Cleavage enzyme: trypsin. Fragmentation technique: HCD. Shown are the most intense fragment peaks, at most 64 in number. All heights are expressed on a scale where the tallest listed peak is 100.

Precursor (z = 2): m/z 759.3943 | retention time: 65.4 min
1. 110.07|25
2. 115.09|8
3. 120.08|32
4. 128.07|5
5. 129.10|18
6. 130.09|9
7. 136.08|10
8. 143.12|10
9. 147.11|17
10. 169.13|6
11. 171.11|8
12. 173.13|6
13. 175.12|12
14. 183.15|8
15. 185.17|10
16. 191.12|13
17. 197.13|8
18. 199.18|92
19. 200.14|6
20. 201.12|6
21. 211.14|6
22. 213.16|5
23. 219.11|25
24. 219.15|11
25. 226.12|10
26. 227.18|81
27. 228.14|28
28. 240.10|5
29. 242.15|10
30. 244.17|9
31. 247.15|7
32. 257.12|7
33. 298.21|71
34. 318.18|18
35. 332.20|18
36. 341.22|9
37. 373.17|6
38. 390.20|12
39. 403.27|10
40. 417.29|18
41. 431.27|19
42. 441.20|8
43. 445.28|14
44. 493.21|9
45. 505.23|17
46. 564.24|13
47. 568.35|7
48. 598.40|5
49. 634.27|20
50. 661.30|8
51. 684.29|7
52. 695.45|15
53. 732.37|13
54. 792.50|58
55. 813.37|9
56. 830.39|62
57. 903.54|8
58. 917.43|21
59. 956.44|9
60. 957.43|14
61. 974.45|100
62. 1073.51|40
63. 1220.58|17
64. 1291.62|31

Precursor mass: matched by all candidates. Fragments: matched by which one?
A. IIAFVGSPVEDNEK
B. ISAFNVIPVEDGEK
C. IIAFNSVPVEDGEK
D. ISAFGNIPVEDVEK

A, peptide IIAFVGSPVEDNEK. Totals of matched b and y ions: 13 for A, 2 for B, 7 for C and 2 for D.

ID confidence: confident, 99%
Annotation:
- 974.45: y9
- 199.18: a2
- 227.18: b2
- 298.21: b3
- 830.39: y7
- 1073.51: y10
- 120.08: imm(F)
- 1291.62: y12
- 219.11: int(AF)
- 917.43: y8
- 634.27: y5
- 431.27: int(IAFV)
- 318.18: int(AFV)
- 129.10: y1-H2O
- 332.20: int(IAF)
- 417.29: a4
- 147.11: y1
- 505.23: y4
- 1220.58: y11
- 445.28: b4
- 191.12: int(AF-CO)
- 390.20: y3
- 219.15: int(FV-CO)
- 956.44: y9-H2O
- 813.37: y7-NH3
- 130.09: y1-NH3
- 441.20: int(PVED)
- 197.13: int(PV)
- 247.15: int(FV)
- 684.29: int(PVEDNE)
- 373.17: y3-NH3
- 169.13: int(PV-CO)